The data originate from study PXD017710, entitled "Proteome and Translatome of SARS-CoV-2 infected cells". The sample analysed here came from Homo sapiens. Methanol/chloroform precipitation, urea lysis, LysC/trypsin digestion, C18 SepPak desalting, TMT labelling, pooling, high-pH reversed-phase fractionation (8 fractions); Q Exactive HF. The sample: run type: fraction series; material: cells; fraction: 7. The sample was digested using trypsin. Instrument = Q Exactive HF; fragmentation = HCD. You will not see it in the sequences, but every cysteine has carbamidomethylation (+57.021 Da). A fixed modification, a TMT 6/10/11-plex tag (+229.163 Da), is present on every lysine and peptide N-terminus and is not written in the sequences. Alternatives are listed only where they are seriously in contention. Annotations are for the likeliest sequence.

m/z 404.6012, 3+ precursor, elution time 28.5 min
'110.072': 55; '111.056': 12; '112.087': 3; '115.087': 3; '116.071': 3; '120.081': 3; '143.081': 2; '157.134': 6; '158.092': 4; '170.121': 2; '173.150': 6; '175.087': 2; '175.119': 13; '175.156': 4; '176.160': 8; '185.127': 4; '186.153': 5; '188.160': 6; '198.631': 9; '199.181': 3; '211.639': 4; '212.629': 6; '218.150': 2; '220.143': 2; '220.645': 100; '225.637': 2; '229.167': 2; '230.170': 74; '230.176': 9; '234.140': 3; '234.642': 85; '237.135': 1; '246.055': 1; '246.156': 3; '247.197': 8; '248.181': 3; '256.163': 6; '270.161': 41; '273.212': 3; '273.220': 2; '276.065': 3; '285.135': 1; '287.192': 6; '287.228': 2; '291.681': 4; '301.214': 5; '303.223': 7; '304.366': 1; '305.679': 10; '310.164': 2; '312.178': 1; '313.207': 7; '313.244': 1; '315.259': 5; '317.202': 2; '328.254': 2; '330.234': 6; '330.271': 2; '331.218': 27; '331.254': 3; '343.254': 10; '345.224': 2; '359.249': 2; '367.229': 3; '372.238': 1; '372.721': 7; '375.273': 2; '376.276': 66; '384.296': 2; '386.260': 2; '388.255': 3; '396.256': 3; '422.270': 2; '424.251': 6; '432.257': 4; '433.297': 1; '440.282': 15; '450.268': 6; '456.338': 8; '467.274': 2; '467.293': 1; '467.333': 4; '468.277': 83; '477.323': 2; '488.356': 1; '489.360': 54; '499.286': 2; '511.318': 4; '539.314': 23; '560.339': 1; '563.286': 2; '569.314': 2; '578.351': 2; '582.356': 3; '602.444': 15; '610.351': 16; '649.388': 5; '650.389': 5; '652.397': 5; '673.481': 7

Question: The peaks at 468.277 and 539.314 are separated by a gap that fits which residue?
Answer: Peak-to-peak difference 71.037; matches alanine (A), residue mass 71.037.

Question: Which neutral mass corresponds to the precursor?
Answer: From (m/z − 1.00728) × 3 we get 1210.782 Da.

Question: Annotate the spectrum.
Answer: y1 376.276, y2 489.360, y3 602.444, y4 673.481, b1 331.218, b2 468.277, b2++ 234.642, b3 539.314, b3++ 270.161, b4 610.351, b4++ 305.679, y1-NH3 359.249, b2-H2O 450.268, b2-H2O++ 225.637, a1 303.223, a2 440.282, a3 511.318, a4 582.356, AA-CO internal 115.087, AA internal 143.081, AL-CO internal 157.134, AL internal 185.127, imm(H) 110.072, cleaved tag 230.170

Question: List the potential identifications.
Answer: THAALLK (prob. 0.99)

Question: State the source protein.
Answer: CKLF-like MARVEL transmembrane domain-containing protein 7 (CMTM7, Q96FZ5), residues 43 to 49.

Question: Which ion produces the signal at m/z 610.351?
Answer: That's b4 at m/z 610.351, in other words the first 4 residues (THAA), charge 1+.